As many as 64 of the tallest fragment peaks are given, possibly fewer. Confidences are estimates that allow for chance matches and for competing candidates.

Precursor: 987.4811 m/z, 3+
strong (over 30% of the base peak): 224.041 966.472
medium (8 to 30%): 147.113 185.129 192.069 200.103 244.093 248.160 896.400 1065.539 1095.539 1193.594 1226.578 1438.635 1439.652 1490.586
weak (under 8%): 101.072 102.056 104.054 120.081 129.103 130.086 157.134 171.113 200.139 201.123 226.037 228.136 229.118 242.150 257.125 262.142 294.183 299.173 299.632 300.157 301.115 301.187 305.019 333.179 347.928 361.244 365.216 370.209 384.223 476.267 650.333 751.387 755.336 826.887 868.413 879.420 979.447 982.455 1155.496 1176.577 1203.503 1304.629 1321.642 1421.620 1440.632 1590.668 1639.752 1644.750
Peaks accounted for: {"147.113": "y1 +K", "248.160": "y2 +T", "361.244": "y3 +I", "476.267": "y4 +D", "650.333": "y6 +SS", "751.387": "y7 +T", "966.472": "y9 +SQ", "1065.539": "y10 +V", "1193.594": "y11 +Q", "1321.642": "y12 +Q", "229.118": "b2 +VE", "755.336": "b7", "868.413": "b8 +L", "982.455": "b9 +N", "1095.539": "b10 +L", "1226.578": "b11 +M", "1639.752": "b15", "129.103": "y1-H2O", "130.086": "y1-NH3", "1176.577": "y11-NH3", "1304.629": "y12-NH3", "201.123": "a2", "299.173": "int. GLQ", "300.157": "int. EGL", "301.115": "int. NEG", "370.209": "int. LQQ", "101.072": "imm. Q", "102.056": "imm. E", "104.054": "imm. M"}
Call: VESSSHQLNLMNEGLQQVSQTSSDITK (very strong, 99%)
Theoretical neutral mass: 2959.4193 Da | Mass error: +0.7 ppm | Explained intensity: 43% | Bond coverage: 16 of 26 | From protein: Methyl-accepting chemotaxis protein McpB (mcpB, P39215) | Residues: 404-430 | Species: Bacillus subtilis | Neutral mass: 2959.421 Da | Order taken from the database: V1-E2, S3-Q7, N12-L15, S19-Q20

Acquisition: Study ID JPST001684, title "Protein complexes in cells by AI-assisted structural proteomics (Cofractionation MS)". Taxonomy: Bacillus subtilis subsp. subtilis str. 168. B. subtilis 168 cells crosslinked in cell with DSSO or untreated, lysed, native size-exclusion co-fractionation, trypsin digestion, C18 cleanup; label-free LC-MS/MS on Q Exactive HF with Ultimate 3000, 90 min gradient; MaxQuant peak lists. Sample details: strain: 168. Cleaved with trypsin.